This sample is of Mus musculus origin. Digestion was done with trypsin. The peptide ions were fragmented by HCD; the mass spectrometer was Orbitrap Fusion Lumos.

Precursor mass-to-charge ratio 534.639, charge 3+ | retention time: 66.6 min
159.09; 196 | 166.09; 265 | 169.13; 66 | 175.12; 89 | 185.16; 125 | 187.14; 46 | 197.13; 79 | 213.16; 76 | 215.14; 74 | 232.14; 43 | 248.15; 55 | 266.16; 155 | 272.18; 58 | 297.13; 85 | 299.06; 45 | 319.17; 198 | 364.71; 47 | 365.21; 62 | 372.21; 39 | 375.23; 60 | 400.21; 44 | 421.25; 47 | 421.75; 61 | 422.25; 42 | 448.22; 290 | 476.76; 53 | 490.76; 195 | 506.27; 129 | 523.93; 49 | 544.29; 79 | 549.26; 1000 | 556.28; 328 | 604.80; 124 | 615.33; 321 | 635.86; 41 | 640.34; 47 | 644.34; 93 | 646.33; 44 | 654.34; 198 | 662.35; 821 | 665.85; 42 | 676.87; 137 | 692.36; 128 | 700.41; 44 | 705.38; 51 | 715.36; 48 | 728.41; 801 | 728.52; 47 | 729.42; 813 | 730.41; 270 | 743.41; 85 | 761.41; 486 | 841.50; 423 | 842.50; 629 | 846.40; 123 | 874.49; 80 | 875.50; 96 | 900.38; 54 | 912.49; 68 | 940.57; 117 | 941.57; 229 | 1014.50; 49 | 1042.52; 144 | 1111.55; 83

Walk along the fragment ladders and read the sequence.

A precursor at m/z 534.639 with charge 3+ means a neutral mass of 1600.895 Da.

y ions in order from the C-terminus, measured from water plus a proton (19.018):
y1 175.12: +156.10 = R
y2 232.14: +57.02 = G
y3 319.17: +87.03 = S
y4 448.22: +129.05 = E
y5 549.26: +101.04 = T
y6 662.35: +113.09 = L/I
y7 761.41: +99.06 = V
y8 874.49: +113.08 = L/I
What is left from the last y ion to MH+: 727.41 = an unread stretch

Starting from a proton (1.007), the b series reads from the N-terminus:
b? 544.29: +543.28 = an unread stretch
b? 615.33: +71.04 = A
b? 728.41: +113.08 = L/I
b? 841.50: +113.09 = L/I
b? 940.57: +99.07 = V

Together the steps give (543.28 Da)ALLVLTESGR, with each open stretch written as its mass. L = Leu or Ile.

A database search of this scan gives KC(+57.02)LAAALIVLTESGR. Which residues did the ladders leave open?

The gap of 543.28 is KC(+57.02)LAA, calculated 543.284.
Peptide mass: 1600.897 Da (calculated).

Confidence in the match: 0.99
Marked peaks: {"y1": 175.12, "y2": 232.14, "y3": 319.17, "y4": 448.22, "y5": 549.26, "y6": 662.35, "y7": 761.41, "y8": 874.49, "b5": 544.29, "b6": 615.33, "b7": 728.41, "b7^2": 364.71, "b8": 841.50, "b8^2": 421.25, "b9": 940.57, "y6-H2O": 644.34, "y7-H2O": 743.41, "y7-H2O^2": 372.21, "b14-H2O^2": 705.38, "a7": 700.41, "int(IV-CO)": 185.16, "int(LT-CO)": 187.14, "int(LT-H2O)": 197.13, "int(IV)": 213.16, "int(LT)": 215.14}